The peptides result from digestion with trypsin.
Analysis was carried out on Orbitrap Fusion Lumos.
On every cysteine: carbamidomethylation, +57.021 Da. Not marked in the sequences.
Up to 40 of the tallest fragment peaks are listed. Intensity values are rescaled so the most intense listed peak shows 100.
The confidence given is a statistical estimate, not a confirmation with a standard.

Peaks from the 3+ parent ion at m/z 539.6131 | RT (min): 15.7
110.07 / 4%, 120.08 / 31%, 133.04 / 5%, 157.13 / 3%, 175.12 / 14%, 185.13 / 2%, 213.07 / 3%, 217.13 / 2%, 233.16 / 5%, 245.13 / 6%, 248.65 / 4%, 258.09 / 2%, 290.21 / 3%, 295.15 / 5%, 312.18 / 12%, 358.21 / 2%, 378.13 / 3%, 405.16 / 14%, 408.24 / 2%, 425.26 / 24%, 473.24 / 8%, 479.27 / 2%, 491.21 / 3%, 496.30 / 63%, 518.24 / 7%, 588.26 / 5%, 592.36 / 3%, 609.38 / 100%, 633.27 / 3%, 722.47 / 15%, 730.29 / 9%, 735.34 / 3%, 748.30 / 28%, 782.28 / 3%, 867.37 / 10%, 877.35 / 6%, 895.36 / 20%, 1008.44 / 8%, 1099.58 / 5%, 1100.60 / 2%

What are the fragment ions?
y(1) +R at 175.12, y(2) +H at 312.18, y(3) +L at 425.26, y(4) +A at 496.30, y(4)^2+ at 248.65, y(5) +L at 609.38, y(6) +I at 722.47, y(9) +DDF at 1099.58, b(2) +CP at 258.09, b(3) +F at 405.16, b(4) +I at 518.24, b(5) +D at 633.27, b(6) +D at 748.30, b(7) +F at 895.36, b(8) +I at 1008.44, y(2)-17 at 295.15, y(3)-17 at 408.24, y(4)-17 at 479.27, y(5)-17 at 592.36, b(6)-18 at 730.29, b(7)-18 at 877.35, a(1) at 133.04, a(7) at 867.37, internal-LA-28 at 157.13, internal-LA at 185.13, internal-PF-28 at 217.13, internal-PF at 245.13, internal-PFI at 358.21, internal-DDF at 378.13, internal-PFID at 473.24, internal-FIDD at 491.21, internal-PFIDD at 588.26, internal-PFIDDF at 735.34, imm(H) at 110.07, imm(F) at 120.08

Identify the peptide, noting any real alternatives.
CPFIDDFILALHR
Certainty: 0.98

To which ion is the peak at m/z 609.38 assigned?
Peak at m/z 609.38, assigned y(5): the last 5 residues (LALHR), charge 1+.

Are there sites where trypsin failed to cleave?
No site was missed.

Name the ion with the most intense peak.
The peak at m/z 609.38 belongs to y(5), i.e. the last 5 residues (LALHR), charge 1+.